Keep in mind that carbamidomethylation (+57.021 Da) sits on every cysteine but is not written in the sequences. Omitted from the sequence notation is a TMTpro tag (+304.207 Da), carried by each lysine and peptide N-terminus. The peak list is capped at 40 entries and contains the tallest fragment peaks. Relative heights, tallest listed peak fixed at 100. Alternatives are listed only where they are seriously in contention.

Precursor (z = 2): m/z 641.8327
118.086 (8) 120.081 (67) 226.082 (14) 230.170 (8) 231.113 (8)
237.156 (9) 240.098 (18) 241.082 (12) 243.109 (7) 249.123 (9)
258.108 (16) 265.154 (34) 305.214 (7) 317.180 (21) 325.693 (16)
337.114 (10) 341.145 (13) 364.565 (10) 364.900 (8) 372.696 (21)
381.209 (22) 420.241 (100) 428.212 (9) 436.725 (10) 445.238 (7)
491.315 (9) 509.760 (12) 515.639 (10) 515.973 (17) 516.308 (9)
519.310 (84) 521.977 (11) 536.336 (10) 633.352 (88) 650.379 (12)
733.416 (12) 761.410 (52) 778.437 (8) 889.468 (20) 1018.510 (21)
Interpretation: DVNQQEFV (0.99)
Monoisotopic mass: 1281.6526 Da; Explained intensity: 65%; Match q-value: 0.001; Observed mass: 1281.651 Da; Specificity: one end was not made by the enzyme
Labelled peaks: y1 = 118.086, imm. F = 120.081, QE-18 internal = 240.098, NQ internal = 243.109, QE internal = 258.108, y2 = 265.154, whole tag = 305.214, b1 = 420.241, a2 = 491.315, b2 = 519.310, b3 = 633.352, a4 = 733.416, b4 = 761.410, b5 = 889.468, b6 = 1018.510

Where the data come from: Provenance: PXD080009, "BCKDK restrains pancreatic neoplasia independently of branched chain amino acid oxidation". Origin (species): Mus musculus. Conditions of this sample: material: pancreas tissue; extract: phosphopeptide enrichment (Fe-NTA). The digest was prepared with trypsin. Spectra from Orbitrap Fusion Lumos, fragmentation method HCD.